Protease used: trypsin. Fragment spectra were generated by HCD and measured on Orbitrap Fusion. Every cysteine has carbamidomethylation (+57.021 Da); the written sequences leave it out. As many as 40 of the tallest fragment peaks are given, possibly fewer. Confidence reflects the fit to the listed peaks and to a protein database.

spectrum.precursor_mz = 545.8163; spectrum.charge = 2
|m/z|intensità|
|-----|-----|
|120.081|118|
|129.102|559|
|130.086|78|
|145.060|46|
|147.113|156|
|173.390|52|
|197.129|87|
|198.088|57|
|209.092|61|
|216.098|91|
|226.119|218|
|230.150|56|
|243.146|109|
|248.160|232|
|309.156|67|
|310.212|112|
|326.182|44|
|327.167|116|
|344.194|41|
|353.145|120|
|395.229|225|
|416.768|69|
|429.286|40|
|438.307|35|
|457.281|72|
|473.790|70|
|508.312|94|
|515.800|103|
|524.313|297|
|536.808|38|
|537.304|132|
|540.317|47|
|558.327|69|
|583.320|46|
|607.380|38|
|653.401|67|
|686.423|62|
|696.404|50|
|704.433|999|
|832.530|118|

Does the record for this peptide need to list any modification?
Yes. The peptide carries the following: carbamylation on the N-terminus.

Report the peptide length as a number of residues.
It has 9 residues.

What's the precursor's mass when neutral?
It is 1089.618 Da, since (m/z − 1.00728) × 2 gives that value.

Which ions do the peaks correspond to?
y_1 +K = 147.113, y_2 +T = 248.160, y_3 +F = 395.229, y_4 +I = 508.312, y_5 +V = 607.380, y_6 +P = 704.433, y_7 +K = 832.530, y_7(2+) = 416.768, y_8(2+) +N = 473.790, b_1 +(+43.01)-T = 145.060, b_5 = 583.320, b_6 +I = 696.404, y_1-18 = 129.102, y_1-17 = 130.086, y_2-18 = 230.150, y_6-18 = 686.423, precursor-18(2+) = 536.808, precursor-17(2+) = 537.304, int PV = 197.129, int NK = 243.146, int PVI = 310.212, int KPVI = 438.307, int PVIF = 457.281, int PVIFT = 558.327, imm F = 120.081

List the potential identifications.
- (+43.01)-TNKPVIFTK (confidence 0.90)

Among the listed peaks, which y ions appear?
y1, y2, y3, y4, y5, y6, y7 and y8.

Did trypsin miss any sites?
It has none.

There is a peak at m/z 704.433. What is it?
Assignment for m/z 704.433: y_6, i.e. the last 6 residues (PVIFTK), charge 1+.

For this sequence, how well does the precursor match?
By calculation the m/z is 545.8164, which means an error of -0.2 ppm.